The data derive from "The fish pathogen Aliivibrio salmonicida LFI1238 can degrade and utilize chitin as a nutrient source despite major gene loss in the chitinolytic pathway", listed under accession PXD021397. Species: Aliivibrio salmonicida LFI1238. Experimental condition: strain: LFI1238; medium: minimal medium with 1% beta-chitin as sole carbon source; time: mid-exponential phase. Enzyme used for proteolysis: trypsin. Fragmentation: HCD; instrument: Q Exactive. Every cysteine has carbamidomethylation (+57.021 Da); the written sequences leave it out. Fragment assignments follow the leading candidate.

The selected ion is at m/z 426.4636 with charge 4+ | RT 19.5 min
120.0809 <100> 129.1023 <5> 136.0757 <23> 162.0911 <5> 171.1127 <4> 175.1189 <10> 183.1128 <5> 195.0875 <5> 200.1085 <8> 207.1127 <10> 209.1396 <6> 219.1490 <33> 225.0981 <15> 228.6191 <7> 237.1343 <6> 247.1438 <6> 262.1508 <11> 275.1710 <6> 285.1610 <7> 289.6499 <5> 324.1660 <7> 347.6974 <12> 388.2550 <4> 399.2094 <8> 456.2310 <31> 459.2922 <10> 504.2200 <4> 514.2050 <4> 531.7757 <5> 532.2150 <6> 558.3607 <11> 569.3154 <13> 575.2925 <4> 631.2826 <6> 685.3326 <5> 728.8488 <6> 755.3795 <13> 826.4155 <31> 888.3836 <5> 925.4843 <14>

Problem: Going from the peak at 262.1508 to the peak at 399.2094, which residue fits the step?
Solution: The interval measures 137.0586 and matches histidine (H), residue mass 137.0589.

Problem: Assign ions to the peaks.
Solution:
120.0809: imm(F)
136.0757: imm(Y)
171.1127: int. VA
175.1189: y1
195.0875: int. GH
200.1085: y3++
209.1396: int. HV-CO
219.1490: a2
225.0981: int. SH
228.6191: y4++
237.1343: int. HV
247.1438: b2
262.1508: y2
285.1610: y5++
324.1660: int. SHV
399.2094: y3
456.2310: y4
531.7757: y10++
569.3154: y5
575.2925: y11++
685.3326: y13++
728.8488: y14++
755.3795: y7
826.4155: y8
925.4843: y9

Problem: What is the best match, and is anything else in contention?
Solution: VFSGYSHVAGELGHSR
Estimated probability: 0.99
Apparently also in the isolation window: HKEDVLVALGAK, charge 3, m/z 427.25; its peaks: y3 275.1710, y4 388.2550, y5 459.2922, y6 558.3607